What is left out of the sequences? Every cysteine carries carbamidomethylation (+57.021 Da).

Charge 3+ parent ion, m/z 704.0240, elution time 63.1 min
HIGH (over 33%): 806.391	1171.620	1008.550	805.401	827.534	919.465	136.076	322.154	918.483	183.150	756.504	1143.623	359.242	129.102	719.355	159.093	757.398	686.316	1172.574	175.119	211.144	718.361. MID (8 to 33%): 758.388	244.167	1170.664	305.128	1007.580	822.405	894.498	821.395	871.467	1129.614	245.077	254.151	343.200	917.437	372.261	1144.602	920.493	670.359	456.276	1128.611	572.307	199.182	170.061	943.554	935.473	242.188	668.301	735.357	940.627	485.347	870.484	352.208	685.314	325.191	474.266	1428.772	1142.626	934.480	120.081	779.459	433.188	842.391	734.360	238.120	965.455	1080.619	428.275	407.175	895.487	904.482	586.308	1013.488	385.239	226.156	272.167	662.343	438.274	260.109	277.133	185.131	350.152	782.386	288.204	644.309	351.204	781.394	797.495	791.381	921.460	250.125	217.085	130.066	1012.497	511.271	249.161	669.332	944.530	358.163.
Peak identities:
- Y immonium, 136.076
- W immonium, 159.093
- y1, 175.119
- y2, 288.204
- a2, 322.154
- b2, 350.152
- y3, 359.242
- b3, 407.175
- y4, 474.266
- y6, 662.343
- y7, 719.355
- y8, 806.391
- y9, 919.465
- y11, 1129.614
- y14, 1428.772
Suggested sequence: WYGM(ox)KPTTPIISGGMN(deam)ALR
Posterior probability: 0.98
Calculated mass: 2109.0387 Da
Precursor mass error: +5.4 ppm
Intensity explained: 23%
Observed mass: 2109.050 Da
Order taken from the database: W1-Y2, M4-K5, P6-T8, P9-I10, G14-M15

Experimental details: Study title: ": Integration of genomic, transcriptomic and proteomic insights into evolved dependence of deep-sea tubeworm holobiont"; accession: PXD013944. Metaproteomic profiling of the symbiont-bearing trophosome of a methane-seep tubeworm, integrated with symbiont genome and holobiont transcriptome data, to study host-symbiont interdependence. Trophosome tissue from three individuals served as replicates; there are no experimental treatment groups. Recorded for this sample: organism: Paraescarpia echinospica with endosymbiont; material: trophosome; setting: deep-sea cold seep. Digestion was done with trypsin. Recorded on LTQ Orbitrap.